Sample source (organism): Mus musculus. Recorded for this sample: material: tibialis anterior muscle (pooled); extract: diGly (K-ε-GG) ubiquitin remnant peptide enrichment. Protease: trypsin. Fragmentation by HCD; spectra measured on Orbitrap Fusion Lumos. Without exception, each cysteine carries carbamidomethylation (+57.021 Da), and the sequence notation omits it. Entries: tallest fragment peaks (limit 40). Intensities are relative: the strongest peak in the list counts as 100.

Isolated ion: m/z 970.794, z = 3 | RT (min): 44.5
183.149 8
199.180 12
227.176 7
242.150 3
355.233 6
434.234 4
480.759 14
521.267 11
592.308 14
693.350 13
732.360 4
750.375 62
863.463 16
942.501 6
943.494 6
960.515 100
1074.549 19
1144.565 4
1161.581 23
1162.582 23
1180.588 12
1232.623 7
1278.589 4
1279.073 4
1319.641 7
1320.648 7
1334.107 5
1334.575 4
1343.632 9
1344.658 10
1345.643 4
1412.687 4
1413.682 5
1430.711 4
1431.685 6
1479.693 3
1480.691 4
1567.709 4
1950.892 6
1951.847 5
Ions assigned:
- 434.234: y4
- 521.267: y5 +S
- 592.308: y6 +A
- 693.350: y7 +T
- 750.375: y8 +G
- 863.463: y9 +L
- 960.515: y10 +P
- 480.759: y10++
- 1074.549: y11 +N
- 1161.581: y12 +S
- 1232.623: y13 +A
- 1319.641: y14 +S
- 1479.693: y15 +C
- 227.176: b2 +IL
- 355.233: b3 +Q
- 1180.588: b11
- 1343.632: b12 +Y
- 1430.711: b13 +S
- 732.360: y8-H2O
- 942.501: y10-H2O
- 943.494: y10-NH3
- 1144.565: y12-NH3
- 1162.582: b11-H2O
- 1412.687: b13-H2O
- 1413.682: b13-NH3
- 199.180: a2
- 242.150: internal LQ
- 1320.648: y14 isotope
- 1480.691: y15 isotope
Likeliest peptide: ILQTDLSHSGQYSCSASNPLGTASSTAR selected as M+1 [0.90]
Chemical formula: C119H193N37O46S | Calculated mass: 2908.3621 Da | Species: Mus musculus | Neutral mass: 2909.360 Da (M+1 peak) | Order taken from the database: T4-Q11, S25-R28